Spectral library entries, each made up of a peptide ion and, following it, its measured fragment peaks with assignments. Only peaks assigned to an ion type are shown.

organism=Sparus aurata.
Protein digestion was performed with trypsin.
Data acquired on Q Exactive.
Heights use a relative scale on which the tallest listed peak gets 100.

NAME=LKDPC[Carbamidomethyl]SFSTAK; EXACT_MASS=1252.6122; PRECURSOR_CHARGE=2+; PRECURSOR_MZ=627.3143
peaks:
mz: 88.040, int: 1.3 [D immonium]
mz: 101.107, int: 1.3 [K immonium]
mz: 120.081, int: 3.6 [F immonium]
mz: 129.102, int: 100.0 [y1-H2O+]
mz: 130.086, int: 5.0 [y1-NH3+]
mz: 133.043, int: 2.0 [C(cam) immonium]
mz: 147.112, int: 8.2 [y1+]
mz: 200.139, int: 1.2 [y2-H2O+]
mz: 201.122, int: 3.7 [y2-NH3+]
mz: 218.149, int: 3.2 [y2+]
mz: 225.159, int: 2.3 [b2-NH3+]
mz: 242.185, int: 15.8 [b2+]
mz: 319.197, int: 2.3 [y3+]
mz: 339.202, int: 2.6 [b3-H2O+]
mz: 345.122, int: 1.7 [int PC[Carbamidomethyl]S]
mz: 357.212, int: 20.1 [b3+]
mz: 373.115, int: 1.2 [int DPC[Carbamidomethyl]]
mz: 406.228, int: 5.9 [y4+]
mz: 449.209, int: 7.1 [y8++]
mz: 492.189, int: 1.5 [int PC[Carbamidomethyl]SF]
mz: 506.722, int: 1.5 [y9++]
mz: 553.296, int: 3.7 [y5+]
mz: 570.769, int: 6.9 [y10++]
mz: 579.219, int: 1.4 [int PC[Carbamidomethyl]SFS]
mz: 640.327, int: 6.6 [y6+]
mz: 701.321, int: 1.3 [b6+]
mz: 800.356, int: 4.0 [y7+]
mz: 879.402, int: 1.8 [y8-H2O+]
mz: 897.410, int: 47.2 [y8+]
mz: 994.424, int: 1.2 [y9-H2O+]
mz: 995.419, int: 1.4 [y9-NH3+]
mz: 1012.436, int: 22.1 [y9+]
Est. probability: 99%

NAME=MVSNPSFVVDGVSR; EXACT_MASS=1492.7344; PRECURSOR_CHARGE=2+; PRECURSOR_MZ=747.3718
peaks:
mz: 104.053, int: 44.1 [M immonium]
mz: 120.081, int: 15.6 [F immonium]
mz: 175.118, int: 16.0 [y1+]
mz: 203.121, int: 89.8 [a2+]
mz: 231.115, int: 44.2 [b2+]
mz: 262.150, int: 6.1 [y2+]
mz: 300.137, int: 10.1 [b3-H2O+]
mz: 314.149, int: 5.5 [int PSF-H2O]
mz: 318.147, int: 12.5 [b3+]
mz: 332.159, int: 5.7 [int PSF]
mz: 414.179, int: 9.2 [b4-H2O+]
mz: 418.239, int: 51.8 [y4+]
mz: 431.227, int: 5.2 [y8-NH3++]
mz: 531.781, int: 26.4 [y10++]
mz: 533.266, int: 18.1 [y5+]
mz: 632.334, int: 33.7 [y6+]
mz: 731.402, int: 33.2 [y7+]
mz: 878.470, int: 27.8 [y8+]
mz: 965.502, int: 22.8 [y9+]
mz: 1044.546, int: 4.9 [y10-H2O+]
mz: 1062.554, int: 100.0 [y10+]
mz: 1176.596, int: 10.7 [y11+]
mz: 1263.629, int: 35.0 [y12+]
Est. probability: 99%

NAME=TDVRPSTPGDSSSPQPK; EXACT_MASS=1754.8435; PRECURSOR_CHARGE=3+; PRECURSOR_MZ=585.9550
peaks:
mz: 127.087, int: 10.1 [int PG-CO]
mz: 129.103, int: 43.8 [y1-H2O+]
mz: 130.086, int: 8.3 [y1-NH3+]
mz: 147.076, int: 10.6 [int SS-CO]
mz: 147.113, int: 16.1 [y1+]
mz: 155.082, int: 18.5 [int PG]
mz: 157.061, int: 8.0 [int SS-H2O]
mz: 175.071, int: 8.4 [int SS]
mz: 189.087, int: 18.7 [a2+]
mz: 198.124, int: 9.6 [int PQ-CO]
mz: 217.082, int: 30.4 [b2+]
mz: 226.119, int: 32.0 [int PQ]
mz: 226.155, int: 17.1 [y2-H2O+]
mz: 244.166, int: 85.2 [y2+]
mz: 256.177, int: 10.1 [int VR]
mz: 270.109, int: 42.5 [int PGD]
mz: 313.151, int: 7.0 [int SPQ]
mz: 355.197, int: 14.8 [y3-NH3+]
mz: 357.141, int: 10.4 [int PGDS]
mz: 370.191, int: 9.6 [b7-H2O++]
mz: 469.278, int: 52.9 [y4+]
mz: 472.252, int: 23.4 [b4+]
mz: 491.236, int: 17.2 [y10-H2O++]
mz: 500.241, int: 55.3 [y10++]
mz: 556.310, int: 33.2 [y5+]
mz: 628.345, int: 7.4 [a6+]
mz: 638.326, int: 7.1 [b6-H2O+]
mz: 643.342, int: 33.6 [y6+]
mz: 656.337, int: 19.4 [b6+]
mz: 712.359, int: 7.6 [y7-H2O+]
mz: 720.858, int: 5.6 [y14++]
mz: 721.364, int: 8.1 [y14++ iso1]
mz: 729.390, int: 36.8 [a7+]
mz: 730.375, int: 49.0 [y7+]
mz: 739.375, int: 28.6 [b7-H2O+]
mz: 757.384, int: 100.0 [b7+]
mz: 770.394, int: 15.1 [y15++]
mz: 845.398, int: 27.5 [y8+]
mz: 884.411, int: 8.9 [y9-H2O+]
mz: 902.422, int: 66.8 [y9+]
mz: 911.459, int: 8.3 [b9+]
mz: 999.479, int: 24.2 [y10+]
mz: 1026.485, int: 15.0 [b10+]
Est. probability: 99%

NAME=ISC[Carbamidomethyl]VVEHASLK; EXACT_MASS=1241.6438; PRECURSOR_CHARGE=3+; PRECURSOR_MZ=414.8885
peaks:
mz: 86.097, int: 100.0 [L/I immonium]
mz: 102.055, int: 11.7 [E immonium]
mz: 110.071, int: 9.9 [H immonium]
mz: 129.102, int: 20.0 [y1-H2O+]
mz: 130.086, int: 12.6 [y1-NH3+]
mz: 133.042, int: 4.5 [C(cam) immonium]
mz: 147.112, int: 20.9 [y1+]
mz: 173.127, int: 6.6 [a2+]
mz: 183.112, int: 1.8 [b2-H2O+]
mz: 201.122, int: 6.0 [b2+]
mz: 209.102, int: 1.9 [int HA]
mz: 220.074, int: 2.8 [int SC[Carbamidomethyl]-CO]
mz: 232.110, int: 9.5 [int C[Carbamidomethyl]V-CO]
mz: 248.068, int: 13.2 [int SC[Carbamidomethyl]]
mz: 260.105, int: 2.7 [int C[Carbamidomethyl]V]
mz: 260.195, int: 3.4 [y2+]
mz: 347.136, int: 3.3 [int SC[Carbamidomethyl]V]
mz: 347.226, int: 2.6 [y3+]
mz: 366.175, int: 1.5 [int VEH]
mz: 392.219, int: 1.5 [y7++]
mz: 418.263, int: 3.4 [y4+]
mz: 437.211, int: 1.8 [int VEHA]
mz: 521.765, int: 2.1 [y9++]
mz: 555.322, int: 5.2 [y5+]
mz: 565.282, int: 2.9 [y10++]
mz: 666.352, int: 1.6 [y6-H2O+]
mz: 684.363, int: 6.3 [y6+]
mz: 783.431, int: 11.0 [y7+]
mz: 882.498, int: 6.6 [y8+]
Est. probability: 99%

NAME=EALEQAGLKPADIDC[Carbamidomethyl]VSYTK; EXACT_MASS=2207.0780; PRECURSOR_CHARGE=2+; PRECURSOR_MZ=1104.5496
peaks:
mz: 173.091, int: 9.5 [a2+]
mz: 183.076, int: 4.8 [b2-H2O+]
mz: 201.086, int: 24.4 [b2+]
mz: 230.148, int: 7.5 [y2-H2O+]
mz: 240.097, int: 9.7 [int EQ-H2O]
mz: 243.133, int: 15.7 [int LE]
mz: 248.160, int: 27.2 [y2+]
mz: 258.107, int: 7.0 [int EQ]
mz: 284.123, int: 9.3 [int PAD]
mz: 296.159, int: 7.7 [b3-H2O+]
mz: 314.169, int: 7.9 [b3+]
mz: 329.145, int: 7.5 [int EQA]
mz: 370.207, int: 4.9 [int QAGL]
mz: 371.191, int: 14.0 [int LEQ]
mz: 397.206, int: 7.1 [int PADI]
mz: 411.223, int: 14.5 [y3+]
mz: 425.201, int: 11.2 [b4-H2O+]
mz: 442.229, int: 8.5 [int ALEQ]
mz: 443.211, int: 8.6 [b4+]
mz: 498.253, int: 28.9 [y4+]
mz: 571.270, int: 9.1 [b5+]
mz: 597.323, int: 11.0 [y5+]
mz: 642.308, int: 14.6 [b6+]
mz: 672.266, int: 5.7 [int PADIDC[Carbamidomethyl]]
mz: 681.320, int: 11.0 [b7-H2O+]
mz: 699.331, int: 15.0 [b7+]
mz: 757.354, int: 25.4 [y6+]
mz: 794.400, int: 7.0 [b8-H2O+]
mz: 812.413, int: 12.7 [b8+]
mz: 819.413, int: 7.1 [y15++]
mz: 872.374, int: 10.9 [y7+]
mz: 883.436, int: 8.5 [y16++]
mz: 939.452, int: 8.2 [y17-NH3++]
mz: 947.966, int: 11.2 [y17++]
mz: 985.463, int: 17.7 [y8+]
mz: 1004.511, int: 6.4 [y18++]
mz: 1095.532, int: 31.3 [precursor-H2O++]
mz: 1223.618, int: 9.5 [b12+]
mz: 1268.575, int: 100.0 [y11+]
mz: 1396.671, int: 29.1 [y12+]
mz: 1451.727, int: 12.4 [b14+]
mz: 1509.754, int: 8.9 [y13+]
mz: 1566.766, int: 20.0 [y14+]
mz: 1637.807, int: 14.4 [y15+]
mz: 1710.834, int: 8.3 [b16+]
Est. probability: 99%

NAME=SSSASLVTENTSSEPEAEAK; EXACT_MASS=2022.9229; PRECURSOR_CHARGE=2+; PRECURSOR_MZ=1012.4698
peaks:
mz: 141.065, int: 4.3 [int SA-H2O]
mz: 147.112, int: 9.6 [y1+]
mz: 159.075, int: 5.9 [int SA]
mz: 201.122, int: 6.7 [y2-NH3+]
mz: 218.149, int: 7.5 [y2+]
mz: 228.096, int: 6.2 [int SSA-H2O]
mz: 244.091, int: 12.8 [b3-H2O+]
mz: 246.107, int: 5.1 [int SSA]
mz: 262.103, int: 6.2 [b3+]
mz: 298.137, int: 8.3 [int PEA]
mz: 315.128, int: 13.0 [b4-H2O+]
mz: 329.180, int: 8.2 [y3-H2O+]
mz: 333.138, int: 6.2 [b4+]
mz: 347.190, int: 4.6 [y3+]
mz: 359.190, int: 4.6 [int SASL]
mz: 402.161, int: 10.2 [b5-H2O+]
mz: 418.228, int: 12.0 [y4+]
mz: 427.180, int: 9.1 [int EPEA]
mz: 498.216, int: 7.3 [int PEAEA]
mz: 515.243, int: 22.2 [b6-H2O+]
mz: 533.254, int: 13.4 [b6+]
mz: 614.312, int: 6.3 [b7-H2O+]
mz: 632.320, int: 9.9 [b7+]
mz: 644.321, int: 100.0 [y6+]
mz: 755.351, int: 6.3 [y7-H2O+]
mz: 860.394, int: 15.1 [y8+]
mz: 947.423, int: 23.7 [y9+]
mz: 1048.473, int: 17.0 [y10+]
mz: 1144.509, int: 6.4 [y11-H2O+]
mz: 1162.517, int: 21.6 [y11+]
mz: 1273.545, int: 8.2 [y12-H2O+]
mz: 1291.557, int: 21.7 [y12+]
mz: 1375.572, int: 7.0 [y13-NH3+]
mz: 1392.601, int: 70.6 [y13+]
mz: 1491.670, int: 21.7 [y14+]
mz: 1691.786, int: 11.4 [y16+]
Est. probability: 99%